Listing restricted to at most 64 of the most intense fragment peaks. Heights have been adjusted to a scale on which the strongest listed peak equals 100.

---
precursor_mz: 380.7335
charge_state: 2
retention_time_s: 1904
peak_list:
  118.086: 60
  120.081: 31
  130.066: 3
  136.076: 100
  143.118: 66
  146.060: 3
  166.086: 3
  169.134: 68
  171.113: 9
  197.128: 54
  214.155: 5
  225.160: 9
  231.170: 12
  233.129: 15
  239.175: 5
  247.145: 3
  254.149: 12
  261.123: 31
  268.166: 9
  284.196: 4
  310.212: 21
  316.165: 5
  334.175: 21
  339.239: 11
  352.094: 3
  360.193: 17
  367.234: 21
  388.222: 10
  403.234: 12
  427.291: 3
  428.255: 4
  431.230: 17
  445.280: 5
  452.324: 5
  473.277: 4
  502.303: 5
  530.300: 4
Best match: LGYPVLV (0.95)
Modified residues: none
Theoretical neutral mass: 759.4531 Da
Precursor error: -0.8 ppm
Bonds covered: 5 of 6
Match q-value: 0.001
Precursor neutral mass: 759.452 Da
Termini: one end was not made by the enzyme
Order taken from the database: L1-G2
Labelled peaks: y1 118.086, y2 231.170, y4 427.291, b2 171.113, b3 334.175, b4 431.230, b5 530.300, b3-H2O 316.165, a2 143.118, a4 403.234, a5 502.303, int PV-CO 169.134, int PV 197.128, int YP-CO 233.129, int YP 261.123, int PVL 310.212, int YPV 360.193, int YPVL 473.277, Y immonium 136.076

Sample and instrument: Material from Homo sapiens was analysed. Experimental condition: material: sputum. The protease here was trypsin. Which instrument? Q Exactive HF.